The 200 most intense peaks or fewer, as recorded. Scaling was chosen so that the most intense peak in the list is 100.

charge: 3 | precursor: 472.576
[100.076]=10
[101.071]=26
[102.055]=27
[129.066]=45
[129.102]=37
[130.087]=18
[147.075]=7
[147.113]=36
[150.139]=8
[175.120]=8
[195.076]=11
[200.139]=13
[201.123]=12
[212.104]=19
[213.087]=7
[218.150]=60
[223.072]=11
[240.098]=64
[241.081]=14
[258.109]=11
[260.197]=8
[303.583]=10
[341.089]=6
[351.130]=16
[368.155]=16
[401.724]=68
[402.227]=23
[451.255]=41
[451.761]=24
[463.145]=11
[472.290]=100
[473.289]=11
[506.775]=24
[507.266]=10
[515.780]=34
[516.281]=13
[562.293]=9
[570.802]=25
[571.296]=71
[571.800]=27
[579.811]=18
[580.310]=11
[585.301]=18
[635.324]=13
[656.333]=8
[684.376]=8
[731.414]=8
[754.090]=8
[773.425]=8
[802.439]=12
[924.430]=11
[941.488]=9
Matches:
* EQQEVADRLEAK, very high, 99%
Molecular formula: C58H98N18O23 | Theoretical neutral mass: 1414.7052 Da | Matched intensity: 67% | Bond coverage: 7 of 11 | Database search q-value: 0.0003 | Species: Bos taurus | Measured neutral mass: 1414.706 Da
Labelled peaks: 101.071 Imm-Q | 102.055 a1 | 129.102 y1-H2O | 130.087 y1-NH3 | 147.113 y1 | 200.139 y2-H2O | 201.123 y2-NH3 | 218.150 y2 | 240.098 b2-H2O | 241.081 b2-NH3 | 258.109 b2 | 368.155 b3-H2O | 401.724 y7++ | 402.227 y7++ 13C | 451.255 y8++ | 451.761 y8++ 13C | 506.775 y9-H2O++ | 507.266 y9-NH3++ | 515.780 y9++ | 516.281 y9++ 13C | 570.802 y10-H2O++ | 571.296 y10-NH3++ | 571.800 y10-NH3++ 13C | 579.811 y10++ | 580.310 y10++ 13C | 635.324 y11-NH3++ | 731.414 y6 | 802.439 y7

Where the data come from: The sample comes from Bos taurus. Enzyme: trypsin. The instrument in this experiment was Q Exactive HF.